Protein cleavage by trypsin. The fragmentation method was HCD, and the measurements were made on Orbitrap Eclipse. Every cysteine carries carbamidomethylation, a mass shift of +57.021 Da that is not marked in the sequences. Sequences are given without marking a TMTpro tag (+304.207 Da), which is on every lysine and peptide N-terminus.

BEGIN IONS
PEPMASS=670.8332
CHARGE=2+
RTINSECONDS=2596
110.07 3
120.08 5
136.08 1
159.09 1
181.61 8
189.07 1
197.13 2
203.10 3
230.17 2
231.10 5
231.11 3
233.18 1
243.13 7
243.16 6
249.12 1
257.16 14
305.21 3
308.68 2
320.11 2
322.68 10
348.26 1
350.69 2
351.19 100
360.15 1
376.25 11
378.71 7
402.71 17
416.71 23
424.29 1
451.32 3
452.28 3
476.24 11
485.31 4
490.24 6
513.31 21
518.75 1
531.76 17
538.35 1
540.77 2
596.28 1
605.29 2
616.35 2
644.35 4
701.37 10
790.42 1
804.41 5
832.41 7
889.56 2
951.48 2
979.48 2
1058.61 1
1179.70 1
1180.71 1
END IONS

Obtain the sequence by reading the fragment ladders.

At charge 2+, a precursor m/z of 670.8332 gives a neutral mass of 1339.652 Da.

From the N-terminus, the b series, with one proton (1.007) as its origin:
b1 376.25: +375.24 = A with the terminal +304.21
b2 513.31: +137.06 = H
b3 644.35: +131.04 = M
b4 701.37: +57.02 = G
b5 832.41: +131.04 = M
b6 979.48: +147.07 = F
Gap from the last b ion to MH+ - H2O: 343.17 = an unresolved gap

Combined: AHMGMF(343.17 Da). These steps give only the mass of each gap.

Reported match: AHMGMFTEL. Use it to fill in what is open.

TEL weighs 343.174, for the gap of 343.17.
Whole peptide: calculated 1339.659 Da, measured 1339.652.

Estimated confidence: 99%
Matched peaks: 110.07 H immonium | 120.08 F immonium | 189.07 int. MG | 203.10 int. TE-CO | 231.10 int. TE | 231.11 int. FT-H2O | 243.13 y2-H2O | 249.12 int. FT | 305.21 tag ion | 320.11 int. MGM | 348.26 a1 | 351.19 b4++ | 376.25 b1 | 416.71 b5++ | 485.31 a2 | 490.24 b6++ | 513.31 b2 | 531.76 b7-H2O++ | 540.77 b7++ | 596.28 b8-H2O++ | 605.29 b8++ | 616.35 a3 | 644.35 b3 | 701.37 b4 | 804.41 a5 | 832.41 b5 | 951.48 a6 | 979.48 b6